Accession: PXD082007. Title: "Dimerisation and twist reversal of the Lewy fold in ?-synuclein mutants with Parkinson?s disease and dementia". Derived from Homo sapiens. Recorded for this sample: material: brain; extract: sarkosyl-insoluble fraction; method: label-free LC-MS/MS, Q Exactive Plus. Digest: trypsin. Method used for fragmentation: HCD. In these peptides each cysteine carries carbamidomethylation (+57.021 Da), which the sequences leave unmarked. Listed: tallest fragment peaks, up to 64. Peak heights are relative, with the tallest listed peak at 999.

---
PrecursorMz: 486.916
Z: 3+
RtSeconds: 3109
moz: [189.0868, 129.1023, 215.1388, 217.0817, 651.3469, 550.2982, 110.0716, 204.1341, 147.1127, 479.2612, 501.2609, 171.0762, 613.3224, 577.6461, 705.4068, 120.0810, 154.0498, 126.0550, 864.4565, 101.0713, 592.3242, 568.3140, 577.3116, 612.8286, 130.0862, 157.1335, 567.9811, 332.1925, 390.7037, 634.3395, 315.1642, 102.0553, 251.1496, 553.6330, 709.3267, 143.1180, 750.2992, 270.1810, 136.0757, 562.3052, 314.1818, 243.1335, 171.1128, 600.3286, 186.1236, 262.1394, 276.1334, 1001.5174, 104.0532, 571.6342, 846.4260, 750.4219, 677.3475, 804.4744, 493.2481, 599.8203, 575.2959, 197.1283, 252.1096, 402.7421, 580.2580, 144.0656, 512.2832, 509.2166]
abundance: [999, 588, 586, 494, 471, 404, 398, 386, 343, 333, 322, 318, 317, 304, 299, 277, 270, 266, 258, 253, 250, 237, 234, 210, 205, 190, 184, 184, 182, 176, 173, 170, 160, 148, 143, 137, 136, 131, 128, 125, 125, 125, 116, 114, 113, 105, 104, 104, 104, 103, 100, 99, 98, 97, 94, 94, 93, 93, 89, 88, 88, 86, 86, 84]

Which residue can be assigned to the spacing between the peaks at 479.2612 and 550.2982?
The step is 71.0370; alanine (A) has residue mass 71.0371 and matches it.

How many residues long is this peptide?
Length: 13 residues.

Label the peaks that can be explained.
{"imm. Q": 101.0713, "imm. E": 102.0553, "imm. H": 110.0716, "imm. F": 120.0810, "y1-18": 129.1023, "y1-17": 130.0862, "y1": 147.1127, "y2-18": 186.1236, "a2": 189.0868, "y2": 204.1341, "b2": 217.0817, "internal LH": 251.1496, "internal HN": 252.1096, "internal FQ": 276.1334, "y3-18": 314.1818, "y3-17": 315.1642, "y3": 332.1925, "y4": 479.2612, "internal QLHN": 493.2481, "y9^2+": 501.2609, "y5": 550.2982, "y11-18^2+": 612.8286, "y11-17^2+": 613.3224, "y6": 651.3469, "y12-18^2+": 677.3475, "b6": 709.3267, "y8": 864.4565, "y9": 1001.5174}

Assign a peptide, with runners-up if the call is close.
SEQLHNVTAFQGK
Match confidence: secure
Probably co-isolated: GLVLMSRAK, charge 2, m/z 487.79; its peaks: b2 171.1128, b3 270.1810, y5 592.3242, y6 705.4068, y7 804.4744